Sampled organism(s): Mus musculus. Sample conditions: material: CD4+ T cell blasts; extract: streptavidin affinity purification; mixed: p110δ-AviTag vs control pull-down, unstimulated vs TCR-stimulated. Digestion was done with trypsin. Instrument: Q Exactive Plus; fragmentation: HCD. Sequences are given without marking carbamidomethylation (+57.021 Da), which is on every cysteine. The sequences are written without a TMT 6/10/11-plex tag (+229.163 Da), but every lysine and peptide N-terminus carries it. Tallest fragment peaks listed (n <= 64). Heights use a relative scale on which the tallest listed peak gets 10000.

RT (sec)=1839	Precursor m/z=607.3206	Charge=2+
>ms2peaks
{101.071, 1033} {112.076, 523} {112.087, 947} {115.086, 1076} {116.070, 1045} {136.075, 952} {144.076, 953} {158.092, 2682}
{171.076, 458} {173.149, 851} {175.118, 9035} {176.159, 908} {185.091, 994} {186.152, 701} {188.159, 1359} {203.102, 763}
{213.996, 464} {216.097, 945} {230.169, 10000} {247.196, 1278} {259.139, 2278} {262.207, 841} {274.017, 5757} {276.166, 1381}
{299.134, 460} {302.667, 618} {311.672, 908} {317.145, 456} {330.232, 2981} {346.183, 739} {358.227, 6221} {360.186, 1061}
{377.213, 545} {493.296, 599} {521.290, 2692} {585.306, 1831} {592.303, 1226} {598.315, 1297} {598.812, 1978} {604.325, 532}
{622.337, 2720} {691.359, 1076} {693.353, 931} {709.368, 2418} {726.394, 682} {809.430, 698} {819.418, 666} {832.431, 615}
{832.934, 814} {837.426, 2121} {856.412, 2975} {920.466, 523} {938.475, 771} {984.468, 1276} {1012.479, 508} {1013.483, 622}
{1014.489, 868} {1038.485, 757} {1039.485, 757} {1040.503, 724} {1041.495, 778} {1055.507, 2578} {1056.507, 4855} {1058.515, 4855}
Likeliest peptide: QYTSQTTR - high
Calculated monoisotopic mass: 1212.6302 Da
Precursor mass error: -2.9 ppm
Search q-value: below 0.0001
Organism: Mus musculus
Fragment ions: 230.169 is tag ion; 175.118 is y1; 358.227 is b1; 330.232 is a1; 856.412 is y7; 622.337 is b3; 521.290 is b2; 158.092 is y1-NH3; 709.368 is b4; 259.139 is y2-NH3; 837.426 is b5; 598.812 is precursor-NH3++; 276.166 is y2; 598.315 is precursor-H2O++; 592.303 is y5; 691.359 is b4-H2O; 360.186 is y3-NH3; 101.071 is immonium Q; 185.091 is internal TT-H2O; 136.075 is immonium Y; 112.087 is immonium R-NH3; 216.097 is internal SQ; 693.353 is y6; 938.475 is b6; 203.102 is internal TT; 809.430 is a5; 819.418 is b5-H2O; 493.296 is a2; 377.213 is y3; 604.325 is b3-H2O; 920.466 is b6-H2O; 299.134 is internal TSQ-H2O; 317.145 is internal TSQ